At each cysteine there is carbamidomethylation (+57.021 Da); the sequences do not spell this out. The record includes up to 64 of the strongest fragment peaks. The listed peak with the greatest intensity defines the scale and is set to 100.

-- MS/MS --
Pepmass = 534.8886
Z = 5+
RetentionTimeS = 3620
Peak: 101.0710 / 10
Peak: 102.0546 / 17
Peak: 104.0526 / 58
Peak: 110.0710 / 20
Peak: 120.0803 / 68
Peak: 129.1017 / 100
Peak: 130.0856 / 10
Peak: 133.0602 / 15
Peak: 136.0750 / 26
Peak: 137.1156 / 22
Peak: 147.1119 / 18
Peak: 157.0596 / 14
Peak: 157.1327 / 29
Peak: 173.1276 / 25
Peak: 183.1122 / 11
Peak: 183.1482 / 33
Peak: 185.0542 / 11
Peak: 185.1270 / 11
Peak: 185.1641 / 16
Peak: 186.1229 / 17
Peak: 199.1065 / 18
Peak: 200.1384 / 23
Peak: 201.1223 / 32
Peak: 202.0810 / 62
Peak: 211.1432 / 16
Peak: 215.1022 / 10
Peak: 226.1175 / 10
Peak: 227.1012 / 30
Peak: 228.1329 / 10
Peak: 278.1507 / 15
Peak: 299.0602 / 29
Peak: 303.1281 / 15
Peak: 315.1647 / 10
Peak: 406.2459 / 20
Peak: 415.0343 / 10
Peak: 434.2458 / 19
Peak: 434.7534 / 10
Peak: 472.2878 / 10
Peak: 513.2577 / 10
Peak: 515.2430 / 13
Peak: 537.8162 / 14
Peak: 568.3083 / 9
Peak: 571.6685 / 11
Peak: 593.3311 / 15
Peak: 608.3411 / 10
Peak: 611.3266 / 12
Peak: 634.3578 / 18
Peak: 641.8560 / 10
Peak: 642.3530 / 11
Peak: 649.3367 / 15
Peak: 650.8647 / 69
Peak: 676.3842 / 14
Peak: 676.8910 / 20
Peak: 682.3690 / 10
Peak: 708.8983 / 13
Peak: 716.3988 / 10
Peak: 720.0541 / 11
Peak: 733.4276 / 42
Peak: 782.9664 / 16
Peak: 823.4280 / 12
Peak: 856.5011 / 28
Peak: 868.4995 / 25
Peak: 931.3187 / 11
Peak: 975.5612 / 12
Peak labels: 102.0546 = imm E, 104.0526 = imm M, 129.1017 = y1-H2O, 130.0856 = y1-NH3, 147.1119 = y1, 185.0542 = b2-NH3, 202.0810 = b2, 278.1507 = y2, 303.1281 = b3, 406.2459 = y3, 434.2458 = y11+++, 513.2577 = b5, 537.8162 = y9++, 568.3083 = internal PEVNK, 593.3311 = y10-H2O++, 608.3411 = b6-H2O, 611.3266 = b12-H2O++, 634.3578 = y5, 641.8560 = y11-H2O++, 642.3530 = y11-NH3++, 649.3367 = y17+++, 650.8647 = y11++, 716.3988 = y6-NH3, 720.0541 = y19+++, 733.4276 = y6, 823.4280 = y14++, 975.5612 = y8
Candidate sequences:
- SNTPILVDGKDVMPEVNKVLDKMK: 0.99
Formula: C116H200N30O37S2 | Monoisotopic mass: 2669.4132 Da | Protein's organism: Homo sapiens | Observed mass: 2669.407 Da

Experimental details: Sample from Homo sapiens. Protein cleavage by trypsin. Fragmentation by HCD.